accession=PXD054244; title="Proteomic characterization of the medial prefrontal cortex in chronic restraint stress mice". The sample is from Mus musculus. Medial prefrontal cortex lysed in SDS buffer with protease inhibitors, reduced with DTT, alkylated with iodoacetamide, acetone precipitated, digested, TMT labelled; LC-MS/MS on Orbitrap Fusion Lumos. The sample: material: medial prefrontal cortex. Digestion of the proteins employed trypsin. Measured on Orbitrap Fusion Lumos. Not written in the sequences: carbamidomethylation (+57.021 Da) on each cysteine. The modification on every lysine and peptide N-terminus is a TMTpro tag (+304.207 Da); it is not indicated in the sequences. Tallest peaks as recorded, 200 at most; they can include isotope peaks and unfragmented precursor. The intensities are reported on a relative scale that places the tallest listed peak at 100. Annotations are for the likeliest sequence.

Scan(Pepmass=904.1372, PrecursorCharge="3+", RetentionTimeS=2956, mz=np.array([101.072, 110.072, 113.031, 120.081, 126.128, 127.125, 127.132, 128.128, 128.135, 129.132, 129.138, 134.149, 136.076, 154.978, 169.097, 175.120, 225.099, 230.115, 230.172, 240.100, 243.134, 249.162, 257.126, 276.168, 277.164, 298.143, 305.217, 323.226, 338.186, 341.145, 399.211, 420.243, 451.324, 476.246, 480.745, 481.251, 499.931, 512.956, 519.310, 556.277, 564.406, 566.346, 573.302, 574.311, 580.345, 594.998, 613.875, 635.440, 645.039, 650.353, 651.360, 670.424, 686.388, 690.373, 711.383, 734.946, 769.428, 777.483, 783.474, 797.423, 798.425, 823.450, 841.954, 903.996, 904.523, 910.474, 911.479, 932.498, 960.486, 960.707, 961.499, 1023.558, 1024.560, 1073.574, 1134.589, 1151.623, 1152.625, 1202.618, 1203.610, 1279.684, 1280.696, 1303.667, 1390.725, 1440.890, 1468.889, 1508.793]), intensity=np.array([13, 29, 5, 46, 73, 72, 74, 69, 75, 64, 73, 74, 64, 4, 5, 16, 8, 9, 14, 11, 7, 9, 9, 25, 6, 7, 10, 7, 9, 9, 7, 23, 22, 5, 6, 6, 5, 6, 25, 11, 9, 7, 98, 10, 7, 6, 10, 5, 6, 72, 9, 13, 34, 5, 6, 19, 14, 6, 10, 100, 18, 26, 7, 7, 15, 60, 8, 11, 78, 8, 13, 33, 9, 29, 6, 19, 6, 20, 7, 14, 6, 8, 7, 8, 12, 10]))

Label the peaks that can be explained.
101.072 → imm Q
110.072 → imm H
120.081 → imm F
126.128 → reporter ion
127.125 → reporter ion
127.132 → reporter ion
128.128 → reporter ion
128.135 → reporter ion
129.132 → reporter ion
129.138 → reporter ion
134.149 → reporter ion
136.076 → imm Y
169.097 → internal PA
175.120 → y_1
225.099 → internal SH
230.115 → y_4-NH3++
243.134 → internal LE
257.126 → internal QQ
276.168 → y_2
298.143 → internal PAE
305.217 → whole tag
338.186 → internal ISH
420.243 → b_1
476.246 → y_4
519.310 → b_2
556.277 → y_5-NH3
573.302 → y_5
574.311 → y_5 13C
650.353 → b_3
651.360 → b_3 13C
686.388 → y_6
769.428 → a_4
797.423 → b_4
798.425 → b_4 13C
823.450 → y_7
910.474 → y_8
911.479 → y_8 13C
932.498 → a_5
960.486 → b_5
1023.558 → y_9
1024.560 → y_9 13C
1073.574 → b_6
1134.589 → y_10-NH3
1151.623 → y_10
1152.625 → y_10 13C
1202.618 → b_7
1279.684 → y_11
1280.696 → y_11 13C
1303.667 → b_8
1390.725 → y_12-NH3
1508.793 → y_13

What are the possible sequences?
- DVMFYLETQQQISHLPAETR (firm)